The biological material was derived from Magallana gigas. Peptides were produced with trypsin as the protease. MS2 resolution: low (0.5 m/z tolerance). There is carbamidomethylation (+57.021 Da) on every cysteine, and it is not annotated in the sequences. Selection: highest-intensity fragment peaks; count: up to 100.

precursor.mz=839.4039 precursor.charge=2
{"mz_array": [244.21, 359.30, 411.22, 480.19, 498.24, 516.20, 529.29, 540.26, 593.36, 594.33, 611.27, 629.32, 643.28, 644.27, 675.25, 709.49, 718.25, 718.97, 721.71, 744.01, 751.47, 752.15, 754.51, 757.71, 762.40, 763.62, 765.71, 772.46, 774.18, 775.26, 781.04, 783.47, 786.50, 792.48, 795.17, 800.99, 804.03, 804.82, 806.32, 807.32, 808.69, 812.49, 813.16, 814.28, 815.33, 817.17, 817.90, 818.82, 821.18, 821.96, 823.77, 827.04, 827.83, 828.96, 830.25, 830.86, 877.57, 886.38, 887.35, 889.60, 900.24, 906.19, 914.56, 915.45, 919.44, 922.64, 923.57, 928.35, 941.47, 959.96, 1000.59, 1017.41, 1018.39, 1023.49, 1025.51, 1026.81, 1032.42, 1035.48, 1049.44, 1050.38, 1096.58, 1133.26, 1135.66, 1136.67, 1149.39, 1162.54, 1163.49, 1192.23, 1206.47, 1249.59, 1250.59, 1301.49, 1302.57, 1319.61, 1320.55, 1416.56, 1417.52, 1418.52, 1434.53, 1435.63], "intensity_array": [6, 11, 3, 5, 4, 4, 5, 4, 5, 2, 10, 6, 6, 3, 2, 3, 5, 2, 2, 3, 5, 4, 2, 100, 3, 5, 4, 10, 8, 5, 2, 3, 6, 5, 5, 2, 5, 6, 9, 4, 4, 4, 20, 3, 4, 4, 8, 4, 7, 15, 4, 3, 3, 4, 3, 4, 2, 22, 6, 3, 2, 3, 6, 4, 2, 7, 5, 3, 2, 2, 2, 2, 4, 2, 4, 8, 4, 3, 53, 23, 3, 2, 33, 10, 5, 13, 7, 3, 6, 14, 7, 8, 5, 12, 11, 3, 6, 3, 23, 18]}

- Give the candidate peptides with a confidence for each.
  EIDASIYNENGIDPK
Confidence: 99%
Not ruled out: none in contention

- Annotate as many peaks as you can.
  y9 (1049.44); y9 isotope (1050.38); b13 (1434.53); y8 (886.38); y13 (1435.63); y11 (1249.59); y10 (1162.54); b12 (1319.61); y3 (359.30); b6-H2O (611.27); y7 (772.46); b12-H2O (1301.49); y10 isotope (1163.49); y11 isotope (1250.59); y6 (643.28); y2 (244.21); b6 (629.32); y8 isotope (887.35); b11 (1206.47); b7 (792.48); y5 (529.29); b10 (1149.39); y9-NH3 (1032.42); b5-H2O (498.24); b5 (516.20); b9-NH3 (1018.39); b9 (1035.48); y6 isotope (644.27); b4-H2O (411.22); b13-H2O (1416.56); b9-H2O (1017.41)

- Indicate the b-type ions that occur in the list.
  b5, b6, b7, b9, b10, b11, b12 and b13.

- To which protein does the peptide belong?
  glutamate dehydrogenase [NAD(P)(+)] (CGI_10017227, K1QRQ2), residues 315 to 329 (shared; other genes: 5).

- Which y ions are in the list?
  y2, y3, y5, y6, y7, y8, y9, y10, y11 and y13.